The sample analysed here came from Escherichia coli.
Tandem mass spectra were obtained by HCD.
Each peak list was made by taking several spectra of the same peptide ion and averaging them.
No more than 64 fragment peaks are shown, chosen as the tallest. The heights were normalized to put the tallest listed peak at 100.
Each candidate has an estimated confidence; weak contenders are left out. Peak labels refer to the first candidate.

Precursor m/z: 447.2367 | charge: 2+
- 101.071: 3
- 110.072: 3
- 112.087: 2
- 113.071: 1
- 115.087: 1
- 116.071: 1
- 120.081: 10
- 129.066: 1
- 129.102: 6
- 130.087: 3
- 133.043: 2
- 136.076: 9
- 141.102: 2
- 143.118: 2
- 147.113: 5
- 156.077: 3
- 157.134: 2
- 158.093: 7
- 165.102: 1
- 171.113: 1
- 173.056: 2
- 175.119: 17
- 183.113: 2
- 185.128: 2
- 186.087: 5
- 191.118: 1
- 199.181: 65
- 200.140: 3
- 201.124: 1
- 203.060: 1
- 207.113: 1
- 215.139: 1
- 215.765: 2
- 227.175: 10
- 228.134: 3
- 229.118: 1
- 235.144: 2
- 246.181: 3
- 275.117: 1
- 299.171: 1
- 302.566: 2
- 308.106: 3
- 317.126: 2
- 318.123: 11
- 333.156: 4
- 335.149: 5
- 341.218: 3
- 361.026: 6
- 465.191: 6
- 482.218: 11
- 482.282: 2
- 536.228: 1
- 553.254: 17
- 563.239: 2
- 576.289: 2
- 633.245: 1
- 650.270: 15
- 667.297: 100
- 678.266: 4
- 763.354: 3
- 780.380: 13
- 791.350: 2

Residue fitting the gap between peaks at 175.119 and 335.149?
Measured gap 160.030 versus residue mass 160.031: a match to cysteine (C) with carbamidomethylation.

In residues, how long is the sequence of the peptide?
The peptide has 7 residues.

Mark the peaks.
175.12 (y1) | 335.15 (y2) | 482.22 (y3) | 553.25 (y4) | 667.30 (y5) | 780.38 (y6) | 227.18 (b2) | 341.22 (b3) | 158.09 (y1-NH3) | 318.12 (y2-NH3) | 465.19 (y3-NH3) | 536.23 (y4-NH3) | 650.27 (y5-NH3) | 763.35 (y6-NH3) | 199.18 (a2) | 186.09 (NA internal) | 200.14 (IN-CO internal) | 228.13 (IN internal) | 299.17 (INA internal) | 308.11 (FC[+57.0215] internal) | 333.16 (NAF internal) | 112.09 (imm(R-NH3)) | 120.08 (imm(F)) | 133.04 (imm(C(cam)))

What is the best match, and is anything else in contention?
LINAFC[+57.0215]R - high